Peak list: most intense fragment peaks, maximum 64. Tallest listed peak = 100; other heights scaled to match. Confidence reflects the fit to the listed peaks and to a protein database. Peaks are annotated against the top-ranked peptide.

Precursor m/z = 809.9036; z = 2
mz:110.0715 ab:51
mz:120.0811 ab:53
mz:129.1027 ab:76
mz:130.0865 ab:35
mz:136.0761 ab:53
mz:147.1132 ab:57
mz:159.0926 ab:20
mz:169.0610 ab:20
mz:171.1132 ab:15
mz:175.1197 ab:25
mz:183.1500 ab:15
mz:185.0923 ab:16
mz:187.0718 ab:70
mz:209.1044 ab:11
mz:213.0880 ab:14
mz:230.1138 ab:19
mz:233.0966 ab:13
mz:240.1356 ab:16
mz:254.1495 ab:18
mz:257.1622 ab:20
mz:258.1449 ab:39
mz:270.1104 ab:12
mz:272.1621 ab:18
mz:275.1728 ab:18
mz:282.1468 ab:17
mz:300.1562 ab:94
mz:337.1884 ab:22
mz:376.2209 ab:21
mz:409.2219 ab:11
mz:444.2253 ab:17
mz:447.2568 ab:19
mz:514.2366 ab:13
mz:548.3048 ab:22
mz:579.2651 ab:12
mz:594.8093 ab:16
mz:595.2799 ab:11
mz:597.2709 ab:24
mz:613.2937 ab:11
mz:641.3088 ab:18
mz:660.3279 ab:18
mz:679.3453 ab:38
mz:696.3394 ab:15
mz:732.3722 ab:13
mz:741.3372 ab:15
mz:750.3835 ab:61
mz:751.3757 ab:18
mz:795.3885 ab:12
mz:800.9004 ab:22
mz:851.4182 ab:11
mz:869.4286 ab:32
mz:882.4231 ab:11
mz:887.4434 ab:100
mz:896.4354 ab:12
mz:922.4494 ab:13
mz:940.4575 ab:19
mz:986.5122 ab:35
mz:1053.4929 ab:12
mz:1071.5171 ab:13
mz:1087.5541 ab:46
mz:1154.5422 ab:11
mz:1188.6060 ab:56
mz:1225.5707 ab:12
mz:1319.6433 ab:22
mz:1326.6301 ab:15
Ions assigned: 110.07 immonium H | 129.10 y1-H2O | 130.09 y1-NH3 | 147.11 y1 | 169.06 b2-H2O | 171.11 internal GL | 187.07 b2 | 209.10 internal HA | 230.11 internal TQ | 233.10 internal MT | 257.16 y2-H2O | 258.14 y2-NH3 | 272.16 a3 | 275.17 y2 | 282.15 b3-H2O | 300.16 b3 | 376.22 y3 | 409.22 internal TVHA | 444.23 y8²⁺ | 447.26 y4 | 514.24 b5-H2O | 548.30 y5 | 594.81 y11²⁺ | 613.29 b12-H2O²⁺ | 660.33 y12²⁺ | 679.35 y6 | 750.38 y7 | 800.90 p-H2O²⁺ | 851.42 b8-H2O | 869.43 b8 | 887.44 y8 | 922.45 b9-H2O | 940.46 b9 | 986.51 y9 | 1053.49 b10-H2O | 1087.55 y10 | 1154.54 b11-H2O | 1188.61 y11 | 1225.57 b12-H2O | 1319.64 y12 | 1326.63 b13-H2O
Proposed sequence: EGLMTTVHAMTATQK (prob. 0.99)
Molecular formula: C67H115N19O23S2; Calculated mass: 1617.7855 Da; Precursor error: +4.4 ppm; Share of listed intensity explained: 74%; Observed mass: 1617.793 Da; Peptide ends: one end was not made by the enzyme

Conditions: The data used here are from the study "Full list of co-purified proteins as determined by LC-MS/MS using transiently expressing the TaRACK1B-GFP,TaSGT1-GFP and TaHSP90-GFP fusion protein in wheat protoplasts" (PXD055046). The biological source of the sample is Triticum aestivum. Conditions of this sample: material: protoplasts; genotype: transient expression of TaSGT1-GFP; treatment: bait TaSGT1-GFP; time: 16 h after transfection; extract: immunoprecipitation eluate. Digested with trypsin. Precursors were fragmented using HCD.